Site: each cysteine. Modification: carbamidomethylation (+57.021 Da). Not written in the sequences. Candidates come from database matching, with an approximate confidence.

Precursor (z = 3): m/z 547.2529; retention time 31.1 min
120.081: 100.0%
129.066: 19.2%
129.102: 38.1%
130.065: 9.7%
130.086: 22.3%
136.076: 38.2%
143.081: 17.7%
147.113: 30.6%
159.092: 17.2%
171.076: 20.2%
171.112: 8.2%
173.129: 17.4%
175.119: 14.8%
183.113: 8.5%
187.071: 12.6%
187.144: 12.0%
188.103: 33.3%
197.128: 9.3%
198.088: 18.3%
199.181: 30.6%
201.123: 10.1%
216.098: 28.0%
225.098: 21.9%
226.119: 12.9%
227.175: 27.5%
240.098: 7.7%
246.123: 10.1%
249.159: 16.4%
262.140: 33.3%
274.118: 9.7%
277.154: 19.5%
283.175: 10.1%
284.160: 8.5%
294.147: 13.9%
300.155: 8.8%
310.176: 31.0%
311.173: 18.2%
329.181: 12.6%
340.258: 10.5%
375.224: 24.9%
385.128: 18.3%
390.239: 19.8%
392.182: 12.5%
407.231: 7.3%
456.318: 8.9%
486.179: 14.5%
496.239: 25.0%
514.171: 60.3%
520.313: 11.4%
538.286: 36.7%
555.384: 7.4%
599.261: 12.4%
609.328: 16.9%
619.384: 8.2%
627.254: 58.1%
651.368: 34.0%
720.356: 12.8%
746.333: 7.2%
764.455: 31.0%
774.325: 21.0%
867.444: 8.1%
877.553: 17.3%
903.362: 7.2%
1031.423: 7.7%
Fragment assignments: 147.11: y1 +K, 310.18: y2 +Y, 496.24: y4 +GE, 609.33: y5 +L, 903.36: b7, 1031.42: b8 +Q, 129.10: y1-H2O, 130.09: y1-NH3, 720.36: y6-NH3, 225.10: b2-H2O, 385.13: b3-H2O, 514.17: b4-H2O, 627.25: b5-H2O, 774.33: b6-H2O, 300.16: internal-LGE, 120.08: immonium F, 136.08: immonium Y
Best hit: QNCELFE(-h2o)QLGEYK
Est. probability: 50%
Other contenders: QNCE(-h2o)LFEQLGEYK (35%)
The peaks do not settle the modification site.
From protein: Albumin (ALB, P02768) | Organism: Homo sapiens | Measured neutral mass: 1638.737 Da

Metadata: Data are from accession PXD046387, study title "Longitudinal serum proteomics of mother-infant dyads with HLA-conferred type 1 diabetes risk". The specimen is from Homo sapiens. Experimental condition: material: serum; clinical group: HLA-conferred type 1 diabetes risk; time: time of delivery. Enzymatic digestion was performed using trypsin. Fragment spectra were generated by HCD and measured on Q Exactive HF.